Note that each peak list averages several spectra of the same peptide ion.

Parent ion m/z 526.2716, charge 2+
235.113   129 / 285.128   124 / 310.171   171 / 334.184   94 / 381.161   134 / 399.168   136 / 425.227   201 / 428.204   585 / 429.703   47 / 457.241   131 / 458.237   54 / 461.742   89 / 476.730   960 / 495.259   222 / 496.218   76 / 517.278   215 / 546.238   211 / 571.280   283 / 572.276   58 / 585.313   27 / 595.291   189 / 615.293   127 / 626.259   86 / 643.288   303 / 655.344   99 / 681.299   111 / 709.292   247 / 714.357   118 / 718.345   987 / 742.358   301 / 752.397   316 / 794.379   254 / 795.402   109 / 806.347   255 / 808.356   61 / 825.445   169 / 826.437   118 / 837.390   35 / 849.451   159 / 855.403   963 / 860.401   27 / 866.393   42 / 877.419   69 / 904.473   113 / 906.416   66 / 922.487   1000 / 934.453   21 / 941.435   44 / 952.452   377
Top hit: VPHFNFYK (near certain)
Chemical formula: C53H70N12O11
Matched intensity: 61%
Backbone bonds with an ion: 6 of 7
Identified fragments:
235.113: int(PH)
285.128: int(HF)
310.171: y2
334.184: b3
399.168: int(HFN)
428.204: y6^2
457.241: y3
458.237: y3 isotope
476.730: y7^2
496.218: int(PHFN)
546.238: int(HFNF)
571.280: y4
572.276: y4 isotope
595.291: b5
643.288: int(PHFNF)
714.357: a6
718.345: y5
742.358: b6
806.347: int(PHFNFY)
855.403: y6
952.452: y7

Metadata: The specimen is from Zea mays. Spectra were acquired by CID fragmentation.